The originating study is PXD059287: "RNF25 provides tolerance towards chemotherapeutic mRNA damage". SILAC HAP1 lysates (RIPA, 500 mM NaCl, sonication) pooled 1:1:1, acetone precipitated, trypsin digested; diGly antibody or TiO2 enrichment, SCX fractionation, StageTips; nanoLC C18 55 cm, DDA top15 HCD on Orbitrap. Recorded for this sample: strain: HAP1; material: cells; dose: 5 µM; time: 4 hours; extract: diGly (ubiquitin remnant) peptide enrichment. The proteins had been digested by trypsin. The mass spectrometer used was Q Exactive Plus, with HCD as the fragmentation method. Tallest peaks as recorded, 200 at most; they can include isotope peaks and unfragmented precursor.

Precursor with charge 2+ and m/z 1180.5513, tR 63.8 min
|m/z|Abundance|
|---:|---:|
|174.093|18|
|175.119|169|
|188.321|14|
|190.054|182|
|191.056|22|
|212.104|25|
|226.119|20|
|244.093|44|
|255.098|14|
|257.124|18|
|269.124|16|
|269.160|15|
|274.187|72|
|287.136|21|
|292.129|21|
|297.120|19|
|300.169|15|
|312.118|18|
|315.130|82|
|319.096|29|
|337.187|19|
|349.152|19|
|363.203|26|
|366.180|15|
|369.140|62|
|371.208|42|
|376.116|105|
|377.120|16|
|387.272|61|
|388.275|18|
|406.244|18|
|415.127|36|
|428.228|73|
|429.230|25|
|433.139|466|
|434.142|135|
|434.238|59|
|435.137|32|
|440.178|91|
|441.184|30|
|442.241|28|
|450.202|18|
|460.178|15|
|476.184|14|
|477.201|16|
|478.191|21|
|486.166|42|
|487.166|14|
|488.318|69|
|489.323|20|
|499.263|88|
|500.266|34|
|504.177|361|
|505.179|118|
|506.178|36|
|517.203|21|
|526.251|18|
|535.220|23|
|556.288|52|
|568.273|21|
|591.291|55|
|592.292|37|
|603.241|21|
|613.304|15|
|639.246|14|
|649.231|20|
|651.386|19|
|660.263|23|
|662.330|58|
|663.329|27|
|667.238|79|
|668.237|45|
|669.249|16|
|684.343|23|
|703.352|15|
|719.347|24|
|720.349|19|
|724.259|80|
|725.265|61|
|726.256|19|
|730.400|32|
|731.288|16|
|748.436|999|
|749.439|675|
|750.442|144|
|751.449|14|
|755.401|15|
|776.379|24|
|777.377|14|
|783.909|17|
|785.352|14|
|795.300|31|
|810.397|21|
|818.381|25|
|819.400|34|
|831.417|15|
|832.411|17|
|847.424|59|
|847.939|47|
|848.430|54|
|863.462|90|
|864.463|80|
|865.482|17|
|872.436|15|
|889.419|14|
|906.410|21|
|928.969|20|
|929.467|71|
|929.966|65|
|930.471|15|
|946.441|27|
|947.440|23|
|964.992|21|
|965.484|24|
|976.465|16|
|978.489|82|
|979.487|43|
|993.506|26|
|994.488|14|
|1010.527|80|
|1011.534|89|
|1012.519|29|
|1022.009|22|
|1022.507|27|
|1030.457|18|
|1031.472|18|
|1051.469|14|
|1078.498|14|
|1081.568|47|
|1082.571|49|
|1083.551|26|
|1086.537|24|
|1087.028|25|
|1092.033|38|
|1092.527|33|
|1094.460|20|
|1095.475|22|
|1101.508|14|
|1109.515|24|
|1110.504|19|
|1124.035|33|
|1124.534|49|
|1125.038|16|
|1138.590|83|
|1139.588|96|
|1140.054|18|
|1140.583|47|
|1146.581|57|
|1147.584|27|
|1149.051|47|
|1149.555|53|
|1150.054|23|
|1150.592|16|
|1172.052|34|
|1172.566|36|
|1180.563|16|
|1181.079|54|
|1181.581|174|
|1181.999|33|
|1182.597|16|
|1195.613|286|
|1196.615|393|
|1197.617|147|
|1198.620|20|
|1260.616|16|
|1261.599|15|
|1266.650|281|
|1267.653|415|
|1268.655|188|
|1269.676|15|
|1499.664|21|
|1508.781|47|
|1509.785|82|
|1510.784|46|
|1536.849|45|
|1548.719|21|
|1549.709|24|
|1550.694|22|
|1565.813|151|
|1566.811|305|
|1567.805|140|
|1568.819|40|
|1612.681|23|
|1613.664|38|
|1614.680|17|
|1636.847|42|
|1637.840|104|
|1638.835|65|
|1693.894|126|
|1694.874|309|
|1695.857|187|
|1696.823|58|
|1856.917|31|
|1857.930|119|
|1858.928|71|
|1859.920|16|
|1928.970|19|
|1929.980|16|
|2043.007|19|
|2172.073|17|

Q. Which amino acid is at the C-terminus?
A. It is arginine (R).

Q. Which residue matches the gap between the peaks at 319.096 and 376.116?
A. Gap: 57.020 | Match: glycine (G) | Residue mass: 57.021

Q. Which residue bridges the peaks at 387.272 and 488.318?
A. The separation is 101.046, consistent with threonine (T) at residue mass 101.048.

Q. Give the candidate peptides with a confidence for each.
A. [+42.0106]-M[+15.9949]EGGAYGAGK[+114.0429]AGGAFDPYTLVR (prob. 99%)

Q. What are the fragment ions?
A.
ion	m/z
y1	175.119
y2	274.187
y3	387.272
y4	488.318
y5	651.386
y6	748.436
y7	863.462
y8	1010.527
y9	1081.568
y10	1138.590
y11	1195.613
y12	1266.650
y13	1508.781
y14	1565.813
y15	1636.847
y17	1856.917
y17++	928.969
b1	190.054
b2	319.096
b3	376.116
b4	433.139
b5	504.177
b6	667.238
b7	724.259
b8	795.300
b10	1094.460
b16	1612.681
y8-NH3	993.506
b2-CH4SO	255.098
b3-CH4SO	312.118
b4-CH4SO	369.140
b4-H2O	415.127
b5-CH4SO	440.178
b5-H2O	486.166
b6-CH4SO	603.241
b6-H2O	649.231
b7-CH4SO	660.263
b10-CH4SO	1030.457
a5	476.184
a6	639.246
int. EGG	244.093
int. AGGA	257.124
int. GAY	292.129
int. GK[+114.0429]	300.169
int. EGGA	315.130
int. GGAY	349.152
int. GAGK[+114.0429]	428.228
int. AGK[+114.0429]A	442.241
int. DPYT	477.201
b1 isotope	191.056
b3 isotope	377.120
y3 isotope	388.275
int. GAGK[+114.0429] isotope	429.230
b4 isotope	434.142
b5-CH4SO isotope	441.184
b5-H2O isotope	487.166
y4 isotope	489.323
b5 isotope	505.179
b5 2nd isotope	506.178
b6 isotope	668.237
b7 isotope	725.265
y6 isotope	749.439
y6 2nd isotope	750.442
y6 3rd isotope	751.449
y7 isotope	864.463
y8 isotope	1011.534
y9 isotope	1082.571
y10 isotope	1139.588
y10 2nd isotope	1140.583
y11 isotope	1196.615
y11 2nd isotope	1197.617
y11 3rd isotope	1198.620
y12 isotope	1267.653
y12 2nd isotope	1268.655
y13 isotope	1509.785
y13 2nd isotope	1510.784

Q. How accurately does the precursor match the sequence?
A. The calculated m/z comes out at 1180.5524, for an error of -1.0 ppm.

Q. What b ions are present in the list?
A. b1, b2, b3, b4, b5, b6, b7, b8, b10 and b16.